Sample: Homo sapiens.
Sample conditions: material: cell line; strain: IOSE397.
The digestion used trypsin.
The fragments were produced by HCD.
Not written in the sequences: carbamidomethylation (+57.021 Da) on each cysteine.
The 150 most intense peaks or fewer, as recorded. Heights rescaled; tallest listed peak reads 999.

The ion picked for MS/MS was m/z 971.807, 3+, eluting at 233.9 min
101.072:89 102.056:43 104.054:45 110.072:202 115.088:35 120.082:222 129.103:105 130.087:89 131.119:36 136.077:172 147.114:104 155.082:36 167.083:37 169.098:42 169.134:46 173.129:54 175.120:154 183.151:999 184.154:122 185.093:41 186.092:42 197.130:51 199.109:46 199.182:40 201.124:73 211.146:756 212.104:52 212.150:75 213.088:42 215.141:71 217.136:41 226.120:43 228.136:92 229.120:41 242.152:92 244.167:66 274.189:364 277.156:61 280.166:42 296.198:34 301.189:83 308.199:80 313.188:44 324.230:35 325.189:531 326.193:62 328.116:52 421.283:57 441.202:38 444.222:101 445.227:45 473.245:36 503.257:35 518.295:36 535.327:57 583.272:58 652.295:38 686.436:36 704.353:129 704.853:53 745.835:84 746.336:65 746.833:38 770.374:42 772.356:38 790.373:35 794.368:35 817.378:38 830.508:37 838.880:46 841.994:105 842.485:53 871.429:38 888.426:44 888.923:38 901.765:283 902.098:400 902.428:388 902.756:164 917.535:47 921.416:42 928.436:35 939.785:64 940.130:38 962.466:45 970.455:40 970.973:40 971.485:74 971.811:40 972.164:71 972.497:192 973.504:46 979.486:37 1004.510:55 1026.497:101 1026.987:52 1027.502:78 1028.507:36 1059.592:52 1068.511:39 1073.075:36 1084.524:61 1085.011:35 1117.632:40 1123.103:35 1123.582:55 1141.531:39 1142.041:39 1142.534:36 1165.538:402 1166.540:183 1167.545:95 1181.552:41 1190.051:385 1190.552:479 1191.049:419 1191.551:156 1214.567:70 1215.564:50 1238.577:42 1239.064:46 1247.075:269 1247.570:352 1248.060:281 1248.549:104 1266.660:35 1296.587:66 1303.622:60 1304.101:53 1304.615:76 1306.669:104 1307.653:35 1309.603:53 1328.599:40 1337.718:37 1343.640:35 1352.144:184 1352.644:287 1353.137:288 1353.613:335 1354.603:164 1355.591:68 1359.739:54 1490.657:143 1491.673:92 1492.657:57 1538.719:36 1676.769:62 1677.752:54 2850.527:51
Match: PLPINPDDLYVSVHGMPFSAMENDVR
Match probability: 0.99
Runners-up: none
Molecular formula: C129H197N33O40S2 | Bond coverage: 16 of 25 | Source protein: RNA-binding protein 12 (RBM12, Q9NTZ6) | Observed mass: 2912.399 Da | Order not shown by the fragments: P1-L2, L9-Y10, S12-V13, P17-F18, S19-E22, N23-D24
Interpreted peaks: 102.056 [immonium E] | 104.054 [immonium M] | 110.072 [immonium H] | 120.082 [immonium F] | 136.077 [immonium Y] | 175.120 [y1] | 183.151 [a2] | 184.154 [a2 iso1] | 185.093 [internal PD-28] | 201.124 [internal DL-28] | 211.146 [b2] | 212.104 [internal NP] | 212.150 [b2 iso1] | 213.088 [internal PD] | 228.136 [internal IN] | 229.120 [internal DL] | 274.189 [y2] | 277.156 [internal LY] | 308.199 [b3] | 324.230 [internal LPI] | 325.189 [internal PIN] | 326.193 [internal PIN iso1] | 328.116 [internal PDD] | 421.283 [b4] | 441.202 [internal PDDL] | 503.257 [y4] | 518.295 [b5-17] | 535.327 [b5] | 583.272 [y10^2+] | 652.295 [internal PINPDD] | 745.835 [y13^2+] | 746.336 [y13^2+ iso1] | 746.833 [y13^2+ iso2] | 838.880 [y15^2+] | 888.426 [y16^2+] | 888.923 [y16^2+ iso1] | 901.765 [y24^3+] | 902.098 [y24^3+ iso1] | 902.428 [y24^3+ iso2] | 902.756 [y24^3+ iso3] | 921.416 [y8] | 971.811 [p^3+] | 1026.497 [y18^2+] | 1141.531 [y20^2+] | 1142.041 [y20^2+ iso1] | 1142.534 [y20^2+ iso2] | 1165.538 [y10] | 1166.540 [y10 iso1] | 1167.545 [y10 iso2] | 1181.552 [y21-17^2+] | 1190.051 [y21^2+] | 1190.552 [y21^2+ iso1] | 1191.049 [y21^2+ iso2] | 1191.551 [y21^2+ iso3] | 1247.075 [y22^2+] | 1247.570 [y22^2+ iso1] | 1296.587 [y11] | 1303.622 [y23^2+] | 1306.669 [b12-18] | 1307.653 [b12-17] | 1343.640 [y24-17^2+] | 1352.144 [y24^2+] | 1352.644 [y24^2+ iso1] | 1353.137 [y24^2+ iso2] | 1353.613 [y12] | 1490.657 [y13] | 1491.673 [y13 iso1] | 1676.769 [y15]